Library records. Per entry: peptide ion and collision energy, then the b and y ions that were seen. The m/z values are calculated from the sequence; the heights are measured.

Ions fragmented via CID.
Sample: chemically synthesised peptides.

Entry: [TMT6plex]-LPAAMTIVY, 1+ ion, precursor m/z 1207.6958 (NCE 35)
> 343.254 2 [b1]
> 511.344 4 [b3]
> 582.381 10 [b4]
> 713.422 15 [b5]
> 814.469 31 [b6]
> 865.449 9 [y8]
> 927.553 62 [b7]
> 1026.622 100 [b8]

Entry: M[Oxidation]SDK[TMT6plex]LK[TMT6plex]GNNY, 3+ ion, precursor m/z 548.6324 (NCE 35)
> 182.081 5 [y1]
> 235.075 4 [b2]
> 296.124 10 [y2]
> 350.102 5 [b3]
> 354.183 10 [b4^2]
> 410.167 5 [y3]
> 410.725 14 [b5^2]
> 412.727 4 [y5^2]
> 467.188 41 [y4]
> 469.269 5 [y6^2]
> 589.354 100 [b6^2]
> 617.865 21 [b7^2]
> 647.898 15 [y7^2]
> 674.887 36 [b8^2]
> 705.411 12 [y8^2]
> 707.360 5 [b4]
> 731.908 8 [b9^2]
> 748.927 8 [y9^2]
> 820.444 1 [b5]
> 824.446 12 [y5]
> 937.530 4 [y6]

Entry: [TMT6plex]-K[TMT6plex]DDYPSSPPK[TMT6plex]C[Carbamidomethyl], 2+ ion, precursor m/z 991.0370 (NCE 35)
> 536.306 4 [y2]
> 587.428 7 [b1]
> 633.359 8 [y3]
> 702.455 26 [b2]
> 730.412 50 [y4]
> 817.482 100 [b3]
> 902.016 32 [b10^2]
> 904.476 14 [y6]
> 980.545 7 [b4]
> 1001.529 14 [y7]
> 1077.598 2 [b5]
> 1164.592 50 [y8]
> 1251.662 15 [b7]
> 1279.619 14 [y9]
> 1394.646 4 [y10]

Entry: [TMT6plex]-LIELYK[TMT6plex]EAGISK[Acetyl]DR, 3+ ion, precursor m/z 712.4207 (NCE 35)
> 230.629 28 [y3^2]
> 290.146 2 [y2]
> 343.254 33 [b1]
> 456.338 21 [b2]
> 460.251 3 [y3]
> 547.283 17 [y4]
> 585.381 39 [b3]
> 609.897 25 [b6^2]
> 637.867 13 [y9^2]
> 660.367 21 [y5]
> 674.418 40 [b7^2]
> 698.465 16 [b4]
> 709.937 1 [b8^2]
> 717.389 23 [y6]
> 719.399 17 [y10^2]
> 738.447 39 [b9^2]
> 775.941 33 [y11^2]
> 788.426 43 [y7]
> 794.989 25 [b10^2]
> 838.505 16 [b11^2]
> 840.462 30 [y12^2]
> 861.528 12 [b5]
> 897.004 49 [y13^2]
> 917.469 19 [y8]
> 923.558 8 [b12^2]
> 981.072 100 [b13^2]
> 1218.786 2 [b6]
> 1274.727 3 [y9]
> 1347.829 1 [b7]
> 1418.866 1 [b8]
> 1437.790 2 [y10]
> 1475.887 1 [b9]
> 1588.971 1 [b10]

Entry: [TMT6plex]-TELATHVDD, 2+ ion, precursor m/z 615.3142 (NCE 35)
> 348.140 2 [y3]
> 441.748 100 [b6^2]
> 460.260 4 [b2]
> 485.199 8 [y4]
> 491.282 58 [b7^2]
> 548.795 78 [b8^2]
> 573.345 5 [b3]
> 586.247 5 [y5]
> 644.382 13 [b4]
> 657.284 2 [y6]
> 745.429 35 [b5]
> 770.368 2 [y7]
> 882.488 10 [b6]

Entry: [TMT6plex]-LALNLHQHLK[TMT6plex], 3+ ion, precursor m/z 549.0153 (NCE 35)
> 313.713 15 [y3^2]
> 343.254 4 [b1]
> 376.276 65 [y1]
> 377.742 18 [y4^2]
> 414.291 3 [b2]
> 446.272 50 [y5^2]
> 489.360 60 [y2]
> 502.814 7 [y6^2]
> 510.314 100 [b7^2]
> 527.375 12 [b3]
> 578.843 48 [b8^2]
> 616.377 2 [y8^2]
> 626.419 78 [y3]
> 635.385 30 [b9^2]
> 641.418 16 [b4]
> 651.896 13 [y9^2]
> 754.502 49 [b5]
> 891.561 19 [b6]
> 1019.620 8 [b7]

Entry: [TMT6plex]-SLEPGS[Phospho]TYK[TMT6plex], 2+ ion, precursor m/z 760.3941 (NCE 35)
> 317.202 10 [b1]
> 376.276 38 [y1]
> 404.196 1 [y4^2]
> 430.286 11 [b2]
> 539.339 8 [y2]
> 545.755 3 [y7^2]
> 559.329 100 [b3]
> 640.387 26 [y3]
> 656.382 9 [b4]
> 713.403 31 [b5]
> 807.385 33 [y4]
> 864.407 22 [y5]
> 880.401 3 [b6]
> 961.459 65 [y6]
> 1090.502 1 [y7]
> 1144.512 13 [b8]
> 1203.586 1 [y8]

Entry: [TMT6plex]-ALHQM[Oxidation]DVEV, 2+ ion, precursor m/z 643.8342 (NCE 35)
> 301.207 1 [b1]
> 340.208 4 [b4^2]
> 413.726 5 [b5^2]
> 414.291 5 [b2]
> 471.239 42 [b6^2]
> 520.773 41 [b7^2]
> 551.350 11 [b3]
> 585.295 100 [b8^2]
> 608.260 2 [y5]
> 679.409 6 [b4]
> 736.318 2 [y6]
> 826.444 1 [b5]
> 873.377 1 [y7]
> 941.471 2 [b6]
> 1040.540 2 [b7]

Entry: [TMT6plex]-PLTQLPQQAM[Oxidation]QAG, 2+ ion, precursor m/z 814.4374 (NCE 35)
> 422.170 3 [y4]
> 440.307 7 [b2]
> 493.208 3 [y5]
> 541.355 5 [b3]
> 621.266 5 [y6]
> 669.413 16 [b4]
> 749.325 2 [y7]
> 782.497 100 [b5]
> 846.377 48 [y8]
> 959.461 10 [y9]
> 1007.609 7 [b7]
> 1087.520 2 [y10]
> 1135.667 9 [b8]
> 1188.568 7 [y11]
> 1206.704 10 [b9]
> 1353.740 5 [b10]

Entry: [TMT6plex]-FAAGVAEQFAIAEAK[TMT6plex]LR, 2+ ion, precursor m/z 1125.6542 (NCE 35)
> 377.239 28 [b1]
> 448.276 39 [b2]
> 519.313 30 [b3]
> 550.853 2 [y8^2]
> 576.334 55 [b4]
> 624.387 1 [y9^2]
> 645.461 11 [y3]
> 675.403 57 [b5]
> 716.498 55 [y4]
> 746.440 33 [b6]
> 752.938 5 [y11^2]
> 788.456 10 [y12^2]
> 837.991 9 [y13^2]
> 845.541 28 [y5]
> 866.501 14 [y14^2]
> 875.482 51 [b7]
> 902.020 8 [y15^2]
> 916.578 66 [y6]
> 937.539 25 [y16^2]
> 982.056 13 [b15^2]
> 1003.541 44 [b8]
> 1029.662 41 [y7]
> 1038.598 30 [b16^2]
> 1100.699 60 [y8]
> 1150.609 26 [b9]
> 1221.646 44 [b10]
> 1247.767 49 [y9]
> 1334.731 46 [b11]
> 1375.826 60 [y10]
> 1405.768 19 [b12]
> 1504.869 51 [y11]
> 1534.810 43 [b13]
> 1575.906 100 [y12]
> 1605.847 11 [b14]
> 1674.974 18 [y13]
> 1731.995 56 [y14]
> 1803.033 26 [y15]
> 1874.070 42 [y16]
> 1963.105 6 [b15]

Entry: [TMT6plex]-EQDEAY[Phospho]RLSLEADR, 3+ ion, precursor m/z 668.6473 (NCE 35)
> 290.146 1 [y2]
> 359.213 6 [b1]
> 361.183 15 [y3]
> 480.267 2 [y8^2]
> 487.271 5 [b2]
> 490.226 9 [y4]
> 601.258 22 [b7^2]
> 602.298 67 [b3]
> 603.310 24 [y5]
> 637.300 34 [y10^2]
> 657.800 6 [b8^2]
> 690.342 13 [y6]
> 701.316 17 [b9^2]
> 731.341 19 [b4]
> 757.858 3 [b10^2]
> 759.335 5 [y12^2]
> 802.378 9 [b5]
> 803.426 15 [y7]
> 822.379 45 [b11^2]
> 823.365 7 [y13^2]
> 857.898 13 [b12^2]
> 915.411 100 [b13^2]
> 1045.408 3 [b6]

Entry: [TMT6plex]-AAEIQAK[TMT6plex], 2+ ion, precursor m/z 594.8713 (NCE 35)
> 301.207 31 [b1]
> 344.731 13 [y4^2]
> 372.244 28 [b2]
> 376.276 43 [y1]
> 409.253 3 [y5^2]
> 444.771 2 [y6^2]
> 447.313 51 [y2]
> 501.287 100 [b3]
> 575.371 54 [y3]
> 614.371 35 [b4]
> 688.456 70 [y4]
> 742.430 45 [b5]
> 813.467 30 [b6]
> 817.498 32 [y5]
> 888.535 48 [y6]